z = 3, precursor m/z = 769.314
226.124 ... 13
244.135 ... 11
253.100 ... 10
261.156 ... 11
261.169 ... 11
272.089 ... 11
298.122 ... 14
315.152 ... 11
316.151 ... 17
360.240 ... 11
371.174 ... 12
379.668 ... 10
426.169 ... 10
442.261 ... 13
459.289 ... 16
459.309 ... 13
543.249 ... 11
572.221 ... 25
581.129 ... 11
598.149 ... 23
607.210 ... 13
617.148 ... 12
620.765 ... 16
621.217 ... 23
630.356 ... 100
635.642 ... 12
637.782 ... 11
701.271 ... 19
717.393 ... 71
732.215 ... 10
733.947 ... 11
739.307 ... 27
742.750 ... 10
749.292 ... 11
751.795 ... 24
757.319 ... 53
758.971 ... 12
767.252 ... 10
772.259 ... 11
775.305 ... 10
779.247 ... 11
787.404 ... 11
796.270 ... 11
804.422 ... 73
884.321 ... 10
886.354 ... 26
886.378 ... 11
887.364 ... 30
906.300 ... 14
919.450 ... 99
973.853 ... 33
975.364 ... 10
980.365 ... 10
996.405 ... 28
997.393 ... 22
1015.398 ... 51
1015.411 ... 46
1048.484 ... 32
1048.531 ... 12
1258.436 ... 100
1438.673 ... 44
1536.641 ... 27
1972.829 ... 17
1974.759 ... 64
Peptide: WQPDTEEEY[Phospho]EDSSGNVVNK
Match confidence: high
Modified residues: phosphorylation on Y9
Elemental formula: C94H137N24O42P
Share of listed intensity explained: 56%
Cleavages seen: 11 of 18
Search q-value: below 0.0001
Organism: Homo sapiens
Residues the ladder does not order: W1-Q2, P3-E6, G14-N15, N18-K19
Labelled peaks:
ion	m/z
y2	261.156
y4	459.289
y6	630.356
y7	717.393
y8	804.422
y9	919.450
y10	1048.484
y13^2+	775.305
y17^2+	996.405
b6	757.319
b7	886.354
b8	1015.398
b9	1258.436
y4-NH3	442.261
y8-NH3	787.404
y17-NH3	1974.759
b2-NH3	298.122
b6-H2O	739.307
b8-H2O	997.393
internal-PDTEE	572.221
internal-EY[Phospho]ED	617.148

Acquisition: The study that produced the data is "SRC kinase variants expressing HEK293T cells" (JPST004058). Derived from Homo sapiens. Recorded for this sample: strain: HEK293T; material: cell lysate; extract: TiO2 phosphopeptide enrichment. Proteins were proteolysed with trypsin.